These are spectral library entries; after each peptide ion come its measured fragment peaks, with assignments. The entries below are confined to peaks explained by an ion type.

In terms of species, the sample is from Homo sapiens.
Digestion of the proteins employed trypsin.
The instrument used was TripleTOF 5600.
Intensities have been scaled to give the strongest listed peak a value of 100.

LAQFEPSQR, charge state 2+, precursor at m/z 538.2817
84.0453	5	immonium E-H2O
86.0976	9	immonium L/I
101.0711	11	immonium Q
157.1346	10	a2
175.1204	4	y1
185.1298	10	b2
200.1047	7	int AQ
244.1360	6	y4 2+
259.1086	4	int FE-H2O
277.1207	4	int FE
313.1923	15	b3
390.2082	6	y3
437.2202	21	y7-H2O 2+
446.2215	10	y7 2+
470.2466	5	y4-NH3
487.2658	98	y4
589.3021	6	b5
598.3018	6	y5-H2O
616.3076	36	y5
763.3785	100	y6
874.4191	16	y7-NH3
891.4353	33	y7
962.4835	12	y8
Probability: 99%

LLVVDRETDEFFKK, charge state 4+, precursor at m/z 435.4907
84.0800	15	immonium K-NH3
86.0939	53	immonium L/I
129.1007	21	y1-H2O
199.1789	51	a2
227.1747	12	b2
275.2064	13	y2
422.2812	15	y3
504.9366	36	y12 3+
569.3422	18	y4
600.3114	13	y9 2+
657.8209	28	y10 2+
698.3747	16	y5
707.3620	100	y11 2+
Probability: 99%